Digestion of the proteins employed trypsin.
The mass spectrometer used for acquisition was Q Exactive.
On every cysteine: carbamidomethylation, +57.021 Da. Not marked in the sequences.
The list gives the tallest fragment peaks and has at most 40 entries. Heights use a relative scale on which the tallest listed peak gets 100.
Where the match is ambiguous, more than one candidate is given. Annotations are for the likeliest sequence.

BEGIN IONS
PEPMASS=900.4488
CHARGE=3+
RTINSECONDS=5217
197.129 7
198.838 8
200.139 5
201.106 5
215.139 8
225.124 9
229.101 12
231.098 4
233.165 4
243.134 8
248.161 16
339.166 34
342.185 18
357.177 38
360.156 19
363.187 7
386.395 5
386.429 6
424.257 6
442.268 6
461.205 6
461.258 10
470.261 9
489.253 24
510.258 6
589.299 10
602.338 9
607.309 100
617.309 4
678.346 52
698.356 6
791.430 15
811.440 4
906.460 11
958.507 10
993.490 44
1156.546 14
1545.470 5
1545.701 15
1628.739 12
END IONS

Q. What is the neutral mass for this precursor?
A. 2698.325 Da; that is (m/z − 1.00728) times 3.

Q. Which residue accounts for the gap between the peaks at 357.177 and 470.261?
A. The peaks are 113.084 apart, matching leucine or isoleucine (L/I) with residue mass 113.084.

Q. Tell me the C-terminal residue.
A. Lysine (K).

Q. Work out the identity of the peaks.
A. y5 at 607.31, y6 at 678.35, y9 at 993.49, b3 at 357.18, b3-H2O at 339.17, int(PMLF) at 489.25, int(PFD) at 360.16, int(IPM) at 342.19, y2 at 248.16, y7 at 791.43, y10 at 1156.55, y15 at 1628.74, int(PM) at 229.10, y8 at 906.46, y5-H2O at 589.30, b8 at 958.51, int(PMLFI) at 602.34, b4 at 470.26, b2-H2O at 225.12, b2 at 243.13, a2 at 215.14, y3 at 363.19, int(PFDT) at 461.21, y4 at 510.26, b6 at 698.36, a4 at 442.27, int(PM-CO) at 201.11, b7 at 811.44

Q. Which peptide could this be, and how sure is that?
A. ELNIPMLFIGTGEQYSDIAPFDTK (very strong)